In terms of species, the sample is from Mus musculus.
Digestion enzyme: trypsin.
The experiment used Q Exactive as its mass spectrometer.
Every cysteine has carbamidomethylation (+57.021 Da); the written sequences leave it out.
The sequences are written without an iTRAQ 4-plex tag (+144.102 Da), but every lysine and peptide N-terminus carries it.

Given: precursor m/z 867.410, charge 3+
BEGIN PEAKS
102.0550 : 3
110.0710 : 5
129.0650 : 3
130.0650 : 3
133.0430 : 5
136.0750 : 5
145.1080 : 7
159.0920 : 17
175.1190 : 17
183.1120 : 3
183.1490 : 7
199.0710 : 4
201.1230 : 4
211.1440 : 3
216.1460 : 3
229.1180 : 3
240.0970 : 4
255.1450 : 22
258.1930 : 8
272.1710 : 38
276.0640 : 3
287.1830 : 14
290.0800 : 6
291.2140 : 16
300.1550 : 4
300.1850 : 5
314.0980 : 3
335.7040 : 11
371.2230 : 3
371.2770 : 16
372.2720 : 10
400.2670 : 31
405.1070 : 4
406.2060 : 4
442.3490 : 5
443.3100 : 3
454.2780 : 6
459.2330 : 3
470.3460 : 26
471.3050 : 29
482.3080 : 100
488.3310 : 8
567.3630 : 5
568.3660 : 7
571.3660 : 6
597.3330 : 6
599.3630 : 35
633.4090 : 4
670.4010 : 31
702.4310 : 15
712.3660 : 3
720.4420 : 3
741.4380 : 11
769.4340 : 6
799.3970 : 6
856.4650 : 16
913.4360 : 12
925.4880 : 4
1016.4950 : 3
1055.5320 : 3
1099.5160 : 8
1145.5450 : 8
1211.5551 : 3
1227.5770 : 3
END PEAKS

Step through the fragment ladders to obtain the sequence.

Precursor m/z = 867.410, charge = 3+, neutral mass = 2599.208 Da.

From a start of water plus a proton (19.018), the y ions read from the C-terminal end:
y1 175.1190: +156.1012 = R
y2 272.1710: +97.0520 = P
y4 482.3080: +210.1370 = a gap (could be L/I + P, in either order)
y5 597.3330: +115.0250 = D
y6 712.3660: +115.0330 = D
y7 799.3970: +87.0310 = S
y8 913.4360: +114.0390 = N
y9 1099.5160: +186.0800 = W
y10 1227.5770: +128.0610 = Q
From the final y ion to the whole peptide (MH+): 1372.64 = a stretch of undetermined residues

b fragments, read from the N-terminus, starting with one proton (1.007):
b1 216.1460: +215.1387 = A with the terminal +144.10
b2 287.1830: +71.0370 = A
b3 400.2670: +113.0840 = L/I
b4 471.3050: +71.0380 = A
b5 599.3630: +128.0580 = Q
b6 670.4010: +71.0380 = A
b7 741.4380: +71.0370 = A
b8 856.4650: +115.0270 = D
b9 1016.4950: +160.0300 = C(+57.02)
b10 1145.5450: +129.0500 = E

Given the precursor mass, the b ion at 1145.5450 and the y ion at 1227.5770 break bonds that are 228.10 apart: a gap (could be D + L/I, or E + V, or M + P, or N + N, in either order)

So far the sequence reads AALAQAADCE[228.10 Da]QWNSDD[210.1370 Da]PR, with masses in place of the unread parts. Any L could be I.

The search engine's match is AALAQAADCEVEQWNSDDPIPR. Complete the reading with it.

Gap 228.10 -> VE (228.111)
Gap 210.1370 -> PI (210.137)
Whole peptide: calculated 2599.209 Da, measured 2599.208.

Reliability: near certain
What each peak is: 102.0550 imm. E; 133.0430 imm. C(cam); 145.1080 tag ion; 159.0920 imm. W; 175.1190 y1; 183.1490 internal-PI-CO; 201.1230 internal-EV-CO; 211.1440 internal-PI; 216.1460 b1; 229.1180 internal-EV; 255.1450 y2-NH3; 272.1710 y2; 276.0640 internal-DC; 287.1830 b2; 290.0800 internal-CE; 372.2720 a3; 400.2670 b3; 405.1070 internal-DCE; 443.3100 a4; 471.3050 b4; 482.3080 y4; 571.3660 a5; 597.3330 y5; 599.3630 b5; 670.4010 b6; 712.3660 y6; 741.4380 b7; 799.3970 y7; 856.4650 b8; 913.4360 y8; 1016.4950 b9; 1099.5160 y9; 1145.5450 b10; 1227.5770 y10